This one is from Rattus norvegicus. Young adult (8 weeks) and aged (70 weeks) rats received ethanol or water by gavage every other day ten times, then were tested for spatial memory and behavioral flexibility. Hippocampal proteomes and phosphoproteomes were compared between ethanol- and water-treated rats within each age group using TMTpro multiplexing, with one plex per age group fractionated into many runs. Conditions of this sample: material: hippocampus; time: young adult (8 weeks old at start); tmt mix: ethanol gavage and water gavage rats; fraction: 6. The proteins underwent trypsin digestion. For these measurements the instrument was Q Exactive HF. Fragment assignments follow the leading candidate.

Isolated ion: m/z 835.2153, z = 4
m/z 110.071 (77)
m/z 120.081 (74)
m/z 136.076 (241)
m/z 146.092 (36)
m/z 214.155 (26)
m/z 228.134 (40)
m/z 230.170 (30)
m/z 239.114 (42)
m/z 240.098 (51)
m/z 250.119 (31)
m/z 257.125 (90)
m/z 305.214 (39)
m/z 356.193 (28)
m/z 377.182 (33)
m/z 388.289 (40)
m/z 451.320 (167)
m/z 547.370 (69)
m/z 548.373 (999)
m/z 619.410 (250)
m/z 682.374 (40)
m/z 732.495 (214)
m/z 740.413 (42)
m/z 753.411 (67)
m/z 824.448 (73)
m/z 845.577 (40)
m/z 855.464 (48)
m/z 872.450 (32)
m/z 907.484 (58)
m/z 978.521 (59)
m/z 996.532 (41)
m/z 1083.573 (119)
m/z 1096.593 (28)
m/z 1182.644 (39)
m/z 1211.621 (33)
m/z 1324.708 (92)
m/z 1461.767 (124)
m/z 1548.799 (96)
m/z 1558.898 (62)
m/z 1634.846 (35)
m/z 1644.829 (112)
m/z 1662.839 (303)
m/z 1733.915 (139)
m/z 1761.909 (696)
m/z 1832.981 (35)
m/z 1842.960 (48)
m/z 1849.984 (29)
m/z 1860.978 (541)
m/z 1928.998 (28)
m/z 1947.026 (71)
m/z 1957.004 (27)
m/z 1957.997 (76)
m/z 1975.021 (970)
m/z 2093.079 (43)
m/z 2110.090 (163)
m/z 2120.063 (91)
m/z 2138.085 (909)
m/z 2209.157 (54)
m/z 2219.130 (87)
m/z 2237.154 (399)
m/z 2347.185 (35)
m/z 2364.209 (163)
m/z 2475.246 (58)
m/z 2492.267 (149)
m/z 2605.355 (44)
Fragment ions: immonium H (110.071) | immonium F (120.081) | immonium Y (136.076) | int VQ (228.134) | int QQ (257.125) | intact tag (305.214) | int VQQ (356.193) | int VNY (377.182) | y1 (451.320) | y2 (548.373) | y3 (619.410) | b3 (682.374) | y4 (732.495) | b4 (753.411) | b5 (824.448) | y5 (845.577) | b14-H2O 2+ (872.450) | b6-H2O (907.484) | b7-H2O (978.521) | b7 (996.532) | b8 (1083.573) | b9 (1211.621) | b10 (1324.708) | b11 (1461.767) | b12 (1548.799) | a13 (1634.846) | b13-H2O (1644.829) | b13 (1662.839) | a14 (1733.915) | b14 (1761.909) | a15 (1832.981) | b15-H2O (1842.960) | b15 (1860.978) | a16 (1947.026) | b16-H2O (1957.004) | b16-NH3 (1957.997) | b16 (1975.021) | a17 (2110.090) | b17-H2O (2120.063) | b17 (2138.085) | a18 (2209.157) | b18-H2O (2219.130) | b18 (2237.154) | b19-H2O (2347.185) | b20-H2O (2475.246)
ID: [+304.2071]-ETFAATASQLHSNVVNYVQQILAPK[+304.2071]
Estimated probability: 0.99
Modifications: a TMTpro tag on the N-terminus and a TMTpro tag on K25
Monoisotopic mass: 3336.8327 Da
Error: -0.2 ppm
Share of listed intensity explained: 89%
Bonds covered: 20 of 24
Protein match: Aminopeptidase B (Rnpep, Q6P7D2)
Residues: 624-648
Protein's organism: Rattus norvegicus
Observed mass: 3336.832 Da
Stretches of unproven order: E1-F3, T6-A7